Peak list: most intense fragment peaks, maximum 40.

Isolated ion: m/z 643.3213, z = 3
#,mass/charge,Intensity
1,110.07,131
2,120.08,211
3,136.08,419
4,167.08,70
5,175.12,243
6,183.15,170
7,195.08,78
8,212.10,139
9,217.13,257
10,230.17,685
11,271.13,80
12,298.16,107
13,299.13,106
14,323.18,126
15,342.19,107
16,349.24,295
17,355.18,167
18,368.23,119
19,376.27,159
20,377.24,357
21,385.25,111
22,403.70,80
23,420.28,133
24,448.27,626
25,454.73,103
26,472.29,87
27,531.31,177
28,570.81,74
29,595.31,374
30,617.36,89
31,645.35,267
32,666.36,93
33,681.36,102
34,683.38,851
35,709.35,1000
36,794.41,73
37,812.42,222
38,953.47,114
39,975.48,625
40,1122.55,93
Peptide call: [TMT6plex]-FAM[Oxidation]NPFYEPNSPIR
Posterior probability: 0.99
Alternative assignments: none found
Mods: a TMT 6/10/11-plex tag on the N-terminus and oxidation on M3 | Molecular formula: C86[13C]4H131N20[15N]O24S | Monoisotopic mass: 1926.9501 Da | Explained intensity: 82% | Bond coverage: 11 of 13 | Neutral mass: 1926.942 Da | Order not shown by the fragments: P9-N10, P12-I13
Peak assignments:
120.08 immonium F
136.08 immonium Y
175.12 y1+
212.10 internal-NP
230.17 whole tag
299.13 internal-PNS
342.19 y6++
349.24 a1+
368.23 y3-NH3+
377.24 b1+
385.25 y3+
420.28 a2+
448.27 b2+
472.29 y4+
531.31 b3-CH4SO+
595.31 b3+
645.35 b4-CH4SO+
666.36 y6-NH3+
681.36 a4+
683.38 y6+
709.35 b4+
794.41 y7-H2O+
812.42 y7+
953.47 b6+
975.48 y8+
1122.55 y9+

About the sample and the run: The study covers Mus musculus and Rattus norvegicus. The sample was digested using trypsin. Instrument of acquisition: Q Exactive HF.